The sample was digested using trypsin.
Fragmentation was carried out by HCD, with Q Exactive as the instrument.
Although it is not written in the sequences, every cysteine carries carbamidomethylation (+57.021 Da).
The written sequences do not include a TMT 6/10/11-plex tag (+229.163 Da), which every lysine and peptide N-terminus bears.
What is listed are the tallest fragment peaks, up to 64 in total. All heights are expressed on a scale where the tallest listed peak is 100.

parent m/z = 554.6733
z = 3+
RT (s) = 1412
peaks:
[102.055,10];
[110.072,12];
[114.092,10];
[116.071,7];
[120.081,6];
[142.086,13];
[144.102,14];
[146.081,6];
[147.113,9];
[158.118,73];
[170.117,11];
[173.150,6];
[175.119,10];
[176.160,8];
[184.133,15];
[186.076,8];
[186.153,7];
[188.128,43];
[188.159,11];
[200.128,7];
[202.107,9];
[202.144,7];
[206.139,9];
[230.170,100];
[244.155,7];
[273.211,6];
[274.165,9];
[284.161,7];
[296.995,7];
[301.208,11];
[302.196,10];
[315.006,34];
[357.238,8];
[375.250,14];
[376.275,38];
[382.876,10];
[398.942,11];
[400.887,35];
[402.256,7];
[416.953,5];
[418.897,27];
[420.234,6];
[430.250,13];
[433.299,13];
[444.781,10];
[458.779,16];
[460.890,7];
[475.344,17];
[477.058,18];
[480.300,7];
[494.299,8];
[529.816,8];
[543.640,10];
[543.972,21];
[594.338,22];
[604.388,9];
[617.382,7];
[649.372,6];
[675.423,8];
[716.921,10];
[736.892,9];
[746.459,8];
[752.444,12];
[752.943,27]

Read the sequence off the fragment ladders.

The uncharged mass of the precursor at m/z 554.6733 (3+) is 1660.998 Da.

y ladder, read from the C-terminal end, beginning with water plus a proton (19.018):
y1 376.275: +357.257 = K(+229.16)
y2 475.344: +99.069 = V
y3 604.388: +129.044 = E
y4 675.423: +71.035 = A
y5 746.459: +71.036 = A
Mass difference, last y ion to MH+: 915.55 = an unread stretch

b series, read from the N-terminus, starting from a proton (1.007):
b1 301.208: +300.201 = A with the terminal +229.16
b2 430.250: +129.042 = E

From b 430.250, y 746.459 and the neutral mass: 486.30 = a gap that fits E + K(+229.16) (order open)

So far the sequence reads AE<486.30>AAEVK, with masses in place of the unread parts.

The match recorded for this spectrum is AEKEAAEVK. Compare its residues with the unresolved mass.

486.30 Da is K(tmt)E, whose residues add up to 486.300.
The whole peptide comes to 1660.997 Da, against 1660.998 measured.

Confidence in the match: secure, 99%
Explained peaks:
| m/z | ion |
|---|---|
| 102.055 | imm(E) |
| 230.170 | cleaved tag |
| 273.211 | a1 |
| 301.208 | b1 |
| 376.275 | y1 |
| 402.256 | a2 |
| 430.250 | b2 |
| 458.779 | b4²⁺ |
| 475.344 | y2 |
| 494.299 | b5²⁺ |
| 529.816 | b6²⁺ |
| 594.338 | b7²⁺ |
| 604.388 | y3 |
| 675.423 | y4 |
| 746.459 | y5 |